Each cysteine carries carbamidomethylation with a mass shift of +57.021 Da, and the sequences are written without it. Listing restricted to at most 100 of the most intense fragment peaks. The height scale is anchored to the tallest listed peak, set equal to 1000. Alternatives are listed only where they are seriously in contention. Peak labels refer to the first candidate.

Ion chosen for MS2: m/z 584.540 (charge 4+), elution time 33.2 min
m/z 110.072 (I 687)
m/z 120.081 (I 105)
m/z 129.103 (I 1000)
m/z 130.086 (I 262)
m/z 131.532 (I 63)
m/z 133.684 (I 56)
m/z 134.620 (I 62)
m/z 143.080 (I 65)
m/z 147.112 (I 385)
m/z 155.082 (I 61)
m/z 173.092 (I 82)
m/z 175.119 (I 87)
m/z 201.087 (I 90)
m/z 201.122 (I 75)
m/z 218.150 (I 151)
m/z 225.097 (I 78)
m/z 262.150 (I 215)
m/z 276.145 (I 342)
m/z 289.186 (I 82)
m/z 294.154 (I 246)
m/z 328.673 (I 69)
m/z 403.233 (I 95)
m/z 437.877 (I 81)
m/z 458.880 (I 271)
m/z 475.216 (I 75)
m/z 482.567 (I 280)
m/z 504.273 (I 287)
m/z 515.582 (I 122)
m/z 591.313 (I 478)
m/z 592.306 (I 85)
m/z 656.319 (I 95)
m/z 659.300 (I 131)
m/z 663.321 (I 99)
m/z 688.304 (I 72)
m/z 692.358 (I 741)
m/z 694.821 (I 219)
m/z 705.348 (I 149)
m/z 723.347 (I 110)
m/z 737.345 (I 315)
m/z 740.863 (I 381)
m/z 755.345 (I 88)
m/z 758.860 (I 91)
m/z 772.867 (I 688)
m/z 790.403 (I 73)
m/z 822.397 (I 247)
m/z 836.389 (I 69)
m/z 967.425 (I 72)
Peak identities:
- y1 +K, 147.11
- y2 +A, 218.15
- y3 +A, 289.19
- y4 +N, 403.23
- y5 +T, 504.27
- y6 +S, 591.31
- y7 +T, 692.36
- b3 +GVH, 294.15
- b12^3, 458.88
- b13^2 +V, 737.35
- b14^2 +A, 772.87
- b14^3, 515.58
- b15^2 +V, 822.40
- y1-NH3, 130.09
- y2-NH3, 201.12
- b3-H2O, 276.15
- a2, 129.10
- int AA, 143.08
- int HS, 225.10
- H immonium, 110.07
- F immonium, 120.08
Potential peptides:
#1 GVHSGKM(+15.99)DENRFVAVTSTNAAK [99%]
Modifications: oxidation on M7; Elemental formula: C97H159N31O34S; Theoretical neutral mass: 2334.1386 Da; Backbone bonds with an ion: 11 of 21; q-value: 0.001; Species: Homo sapiens

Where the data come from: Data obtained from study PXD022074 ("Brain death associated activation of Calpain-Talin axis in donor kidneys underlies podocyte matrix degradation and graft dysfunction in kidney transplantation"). Sample source (organism): Homo sapiens. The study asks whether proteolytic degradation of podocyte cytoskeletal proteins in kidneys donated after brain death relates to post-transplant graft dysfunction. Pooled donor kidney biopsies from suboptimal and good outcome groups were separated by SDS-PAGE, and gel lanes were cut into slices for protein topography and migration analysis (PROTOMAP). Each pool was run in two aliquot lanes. Recorded for this sample: run type: fraction series; material: kidney cortex biopsy, pooled; fraction: gel slice 12. Proteins were proteolysed with trypsin. Source instrument: Q Exactive HF.